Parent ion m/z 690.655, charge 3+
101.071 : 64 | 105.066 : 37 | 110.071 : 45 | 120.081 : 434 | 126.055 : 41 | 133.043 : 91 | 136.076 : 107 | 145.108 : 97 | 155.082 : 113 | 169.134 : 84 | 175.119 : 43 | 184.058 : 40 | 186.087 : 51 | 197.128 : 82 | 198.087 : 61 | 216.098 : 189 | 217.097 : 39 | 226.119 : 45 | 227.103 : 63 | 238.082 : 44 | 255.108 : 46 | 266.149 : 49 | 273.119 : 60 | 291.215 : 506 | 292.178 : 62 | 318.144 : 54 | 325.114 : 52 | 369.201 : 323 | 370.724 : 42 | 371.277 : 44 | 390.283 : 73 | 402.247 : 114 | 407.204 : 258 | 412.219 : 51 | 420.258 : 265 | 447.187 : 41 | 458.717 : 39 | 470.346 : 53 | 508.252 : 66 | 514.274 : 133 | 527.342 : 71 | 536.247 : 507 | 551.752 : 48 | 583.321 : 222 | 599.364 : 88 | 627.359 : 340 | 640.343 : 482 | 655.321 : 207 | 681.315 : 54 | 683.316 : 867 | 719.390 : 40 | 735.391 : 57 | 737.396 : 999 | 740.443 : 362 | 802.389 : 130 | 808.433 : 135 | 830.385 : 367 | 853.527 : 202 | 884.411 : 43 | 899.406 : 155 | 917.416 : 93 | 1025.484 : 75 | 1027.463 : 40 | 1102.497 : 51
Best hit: (+144.10)-FDEFFSQGC(+57.02)APGYEK(+144.10), 0.99
Formula: C89[13C]6H132N20[15N]2O28S
Theoretical neutral mass: 2068.9444 Da
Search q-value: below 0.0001
Measured neutral mass: 2068.943 Da
Order taken from the database: none
Fragment matches: {"291.22": "y1+ +K(+144.10)", "420.26": "y2+ +E", "583.32": "y3+ +Y", "640.34": "y4+ +G", "737.40": "y5+ +P", "369.20": "y5++", "808.43": "y6+ +A", "1025.48": "y8+ +GC(+57.02)", "292.18": "b1+ +(+144.10)-F", "407.20": "b2+ +D", "536.25": "b3+ +E", "683.32": "b4+ +F", "830.39": "b5+ +F", "917.42": "b6+ +S", "1102.50": "b8+ +QG", "402.25": "y2-H2O+", "719.39": "y5-H2O+", "899.41": "b6-H2O+", "1027.46": "b7-H2O+", "508.25": "a3+", "655.32": "a4+", "802.39": "a5+", "155.08": "int. PG", "186.09": "int. QG", "198.09": "int. SQ-H2O", "216.10": "int. SQ", "226.12": "int. APG", "255.11": "int. SQG-H2O", "273.12": "int. SQG", "318.14": "int. PGY", "447.19": "int. PGYE", "101.07": "immonium Q", "120.08": "immonium F", "133.04": "immonium C(cam)", "136.08": "immonium Y", "145.11": "whole tag"}

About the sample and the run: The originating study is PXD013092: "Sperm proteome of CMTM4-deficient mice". The sample comes from Mus musculus. The sample: material: sperm; itraq mix: Cmtm4 knockout and wild type. Proteolytic enzyme: trypsin. MS used: Q Exactive.